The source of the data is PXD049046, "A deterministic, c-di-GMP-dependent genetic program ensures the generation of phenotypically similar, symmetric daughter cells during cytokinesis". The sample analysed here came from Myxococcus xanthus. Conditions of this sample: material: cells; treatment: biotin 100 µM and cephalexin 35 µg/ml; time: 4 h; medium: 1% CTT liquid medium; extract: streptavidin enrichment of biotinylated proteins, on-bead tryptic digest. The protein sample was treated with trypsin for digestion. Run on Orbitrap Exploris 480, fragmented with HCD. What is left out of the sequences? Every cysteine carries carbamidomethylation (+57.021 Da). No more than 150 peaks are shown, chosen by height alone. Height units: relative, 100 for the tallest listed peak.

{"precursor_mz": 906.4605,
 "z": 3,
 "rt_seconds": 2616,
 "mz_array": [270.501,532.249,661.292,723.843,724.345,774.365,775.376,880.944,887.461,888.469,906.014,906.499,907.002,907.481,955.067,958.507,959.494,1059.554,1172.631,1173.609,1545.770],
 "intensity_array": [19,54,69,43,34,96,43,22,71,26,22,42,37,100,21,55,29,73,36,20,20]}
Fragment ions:
532.25: y4
661.29: y5 +E
774.37: y6 +L
887.46: y7 +L
958.51: y8 +A
1059.55: y9 +T
1172.63: y10 +L
723.84: b13++
1545.77: b14 +V
724.35: b13++ M+1
888.47: y7 M+1
Suggested sequence: VKELCAEDTTVEAVLTALLEDNQR, probability 90%
Modifications: only the fixed ones
Calculated mass: 2716.3589 Da
Mass error: +0.3 ppm
Explained intensity: 62%
Bond coverage: 8 of 23
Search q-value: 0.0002
Source protein: HTH HARE-type domain-containing protein (HNV28_36010, A0A7Y4IQN4)
Residues: 168-191